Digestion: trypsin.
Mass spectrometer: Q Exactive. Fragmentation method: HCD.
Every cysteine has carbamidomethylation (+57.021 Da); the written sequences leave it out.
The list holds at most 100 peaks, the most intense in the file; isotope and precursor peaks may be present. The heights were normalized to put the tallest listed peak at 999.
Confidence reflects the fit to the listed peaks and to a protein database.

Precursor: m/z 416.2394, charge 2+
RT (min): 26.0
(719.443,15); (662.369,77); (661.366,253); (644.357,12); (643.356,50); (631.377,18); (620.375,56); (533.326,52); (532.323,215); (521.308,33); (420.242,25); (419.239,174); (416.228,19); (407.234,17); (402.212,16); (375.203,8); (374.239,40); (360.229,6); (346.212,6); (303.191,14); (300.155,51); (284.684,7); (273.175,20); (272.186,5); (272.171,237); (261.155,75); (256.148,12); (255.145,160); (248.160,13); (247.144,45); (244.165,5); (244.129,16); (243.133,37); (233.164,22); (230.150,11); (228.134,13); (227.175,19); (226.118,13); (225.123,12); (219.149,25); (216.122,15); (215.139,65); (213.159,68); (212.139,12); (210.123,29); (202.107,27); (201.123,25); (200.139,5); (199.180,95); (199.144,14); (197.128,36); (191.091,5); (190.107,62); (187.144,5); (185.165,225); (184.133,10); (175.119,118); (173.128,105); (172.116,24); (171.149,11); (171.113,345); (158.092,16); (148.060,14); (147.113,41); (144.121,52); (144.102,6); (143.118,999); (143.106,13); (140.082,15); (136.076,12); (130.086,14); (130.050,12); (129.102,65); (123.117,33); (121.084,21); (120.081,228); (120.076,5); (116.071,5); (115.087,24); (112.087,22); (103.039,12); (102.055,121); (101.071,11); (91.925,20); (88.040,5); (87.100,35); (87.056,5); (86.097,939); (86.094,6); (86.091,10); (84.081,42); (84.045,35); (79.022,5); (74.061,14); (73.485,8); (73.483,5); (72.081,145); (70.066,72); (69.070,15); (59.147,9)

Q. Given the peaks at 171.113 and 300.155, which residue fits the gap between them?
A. The gap equals 129.042 and corresponds to glutamate (E), which has a residue mass of 129.043.

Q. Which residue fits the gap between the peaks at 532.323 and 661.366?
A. The interval measures 129.043 and matches glutamate (E), residue mass 129.043.

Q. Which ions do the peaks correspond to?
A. 175.119 y1 +R; 272.171 y2 +P; 419.239 y3 +F; 532.323 y4 +L; 661.366 y5 +E; 171.113 b2 +GL; 300.155 b3 +E; 158.092 y1-NH3; 255.145 y2-NH3; 402.212 y3-NH3; 643.356 y5-H2O; 143.118 a2; 407.234 prec-H2O++; 215.139 LE-CO internal; 225.123 LE-H2O internal; 243.133 LE internal; 70.066 imm. P; 84.045 imm. E-H2O; 86.097 imm. L/I; 102.055 imm. E; 112.087 imm. R-NH3; 120.081 imm. F; 87.100 imm. L/I isotope; 121.084 imm. F isotope; 144.121 a2 isotope; 172.116 b2 isotope; 256.148 y2-NH3 isotope; 273.175 y2 isotope; 420.242 y3 isotope; 533.326 y4 isotope; 644.357 y5-H2O isotope; 662.369 y5 isotope

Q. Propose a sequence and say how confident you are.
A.
1. GLELFPR [99%]

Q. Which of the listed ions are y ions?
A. y1, y2, y3, y4 and y5.

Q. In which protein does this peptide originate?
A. D-3-phosphoglycerate dehydrogenase (Cthe_3035, A3DJV2, Acetivibrio thermocellus), residues 14 to 20.